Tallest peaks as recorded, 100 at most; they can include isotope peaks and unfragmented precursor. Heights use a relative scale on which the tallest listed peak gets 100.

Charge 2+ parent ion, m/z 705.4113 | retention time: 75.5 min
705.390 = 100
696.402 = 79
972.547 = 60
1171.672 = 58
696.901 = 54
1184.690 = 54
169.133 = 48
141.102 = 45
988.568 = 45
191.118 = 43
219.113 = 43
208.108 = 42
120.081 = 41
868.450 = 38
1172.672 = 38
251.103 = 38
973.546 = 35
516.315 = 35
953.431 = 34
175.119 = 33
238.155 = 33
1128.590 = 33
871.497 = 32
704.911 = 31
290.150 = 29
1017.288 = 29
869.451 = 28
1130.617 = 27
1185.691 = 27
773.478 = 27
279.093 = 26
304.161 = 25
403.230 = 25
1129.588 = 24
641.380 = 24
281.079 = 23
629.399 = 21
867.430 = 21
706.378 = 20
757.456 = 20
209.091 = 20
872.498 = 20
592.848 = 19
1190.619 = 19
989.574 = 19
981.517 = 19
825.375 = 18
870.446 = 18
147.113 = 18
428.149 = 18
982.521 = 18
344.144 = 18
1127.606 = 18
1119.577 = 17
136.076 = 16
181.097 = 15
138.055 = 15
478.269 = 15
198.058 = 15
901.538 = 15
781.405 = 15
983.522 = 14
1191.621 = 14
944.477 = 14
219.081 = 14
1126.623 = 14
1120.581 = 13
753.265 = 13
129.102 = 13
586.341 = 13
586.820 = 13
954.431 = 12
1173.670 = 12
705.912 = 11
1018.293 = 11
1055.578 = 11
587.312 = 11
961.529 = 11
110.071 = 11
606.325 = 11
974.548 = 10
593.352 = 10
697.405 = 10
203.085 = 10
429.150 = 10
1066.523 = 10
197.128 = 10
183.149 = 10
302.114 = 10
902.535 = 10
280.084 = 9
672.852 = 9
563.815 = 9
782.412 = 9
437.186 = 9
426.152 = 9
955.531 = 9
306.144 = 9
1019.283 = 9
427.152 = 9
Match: QPPVSQGLLETLK [90%]
Modifications: none
Formula: C63H108N16O20
Share of listed intensity explained: 22%
Backbone bonds with an ion: 6 of 12
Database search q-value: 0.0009
From protein: Sulfate anion transporter 1 (Slc26a1, P45380)
Protein's organism: Rattus norvegicus
Residues whose order the peaks leave open: P3-V4, G7-L12
Fragment assignments: 129.102 y1-H2O, 147.113 y1, 208.108 b2-H2O, 209.091 b2-NH3, 306.144 b3-NH3, 586.341 y5-NH3, 592.848 y11²⁺, 593.352 y11²⁺+i, 641.380 y12²⁺, 696.402 p-H2O²⁺, 696.901 p-H2O²⁺+i, 697.405 p-H2O²⁺+2i, 773.478 y7, 901.538 y8, 902.535 y8+i, 988.568 y9, 989.574 y9+i, 1184.690 y11, 1185.691 y11+i
Looks chimeric with: AFAM(+15.99)TNQILVER (2+), giving 175.119 y1, 219.113 b2, 290.150 b3, 304.161 y2, 403.230 y3, 437.186 b4, 516.315 y4, 629.399 y5, 757.456 y6, 871.497 y7, 972.547 y8, 1119.577 y9, 1190.619 y10

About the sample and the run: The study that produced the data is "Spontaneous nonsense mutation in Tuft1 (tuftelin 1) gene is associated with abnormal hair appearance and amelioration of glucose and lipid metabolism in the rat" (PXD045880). The biological source of the sample is Rattus norvegicus. Experimental condition: strain: BXH6 recombinant inbred; material: liver; genotype: Tuft1 nonsense mutant. Proteins were digested with trypsin. Instrument: Orbitrap Exploris 480 (fragmentation by HCD).